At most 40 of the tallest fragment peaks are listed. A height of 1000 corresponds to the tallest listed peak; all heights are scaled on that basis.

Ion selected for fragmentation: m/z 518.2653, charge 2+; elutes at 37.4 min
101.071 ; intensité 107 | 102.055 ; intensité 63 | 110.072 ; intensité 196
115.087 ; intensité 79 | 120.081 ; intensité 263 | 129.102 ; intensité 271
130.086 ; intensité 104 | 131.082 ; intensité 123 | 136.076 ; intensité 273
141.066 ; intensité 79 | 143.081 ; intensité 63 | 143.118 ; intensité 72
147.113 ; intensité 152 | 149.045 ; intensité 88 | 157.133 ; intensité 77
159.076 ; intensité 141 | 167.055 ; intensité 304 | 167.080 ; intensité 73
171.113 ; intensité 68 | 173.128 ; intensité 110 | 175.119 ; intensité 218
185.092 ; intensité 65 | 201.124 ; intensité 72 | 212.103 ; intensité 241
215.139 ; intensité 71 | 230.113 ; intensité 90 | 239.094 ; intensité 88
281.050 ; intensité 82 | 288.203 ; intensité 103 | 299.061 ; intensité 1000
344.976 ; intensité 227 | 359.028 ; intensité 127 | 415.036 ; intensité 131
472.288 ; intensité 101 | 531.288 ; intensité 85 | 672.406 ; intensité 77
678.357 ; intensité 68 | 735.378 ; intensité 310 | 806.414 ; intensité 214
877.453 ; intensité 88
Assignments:
102.055	Imm-E
120.081	Imm-F
131.082	a2
141.066	b2-H2O
159.076	b2
175.119	y1
212.103	b3-H2O
230.113	b3
288.203	y2
531.288	y4
678.357	y5
735.378	y6
806.414	y7
877.453	y8
Top hit: ASAAGFNELR
Probability: 0.99
PTMs: none; Monoisotopic mass: 1034.5145 Da; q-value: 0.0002

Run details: This one is from Drosophila melanogaster. Digestion: trypsin. Spectra from Q Exactive, fragmentation method HCD.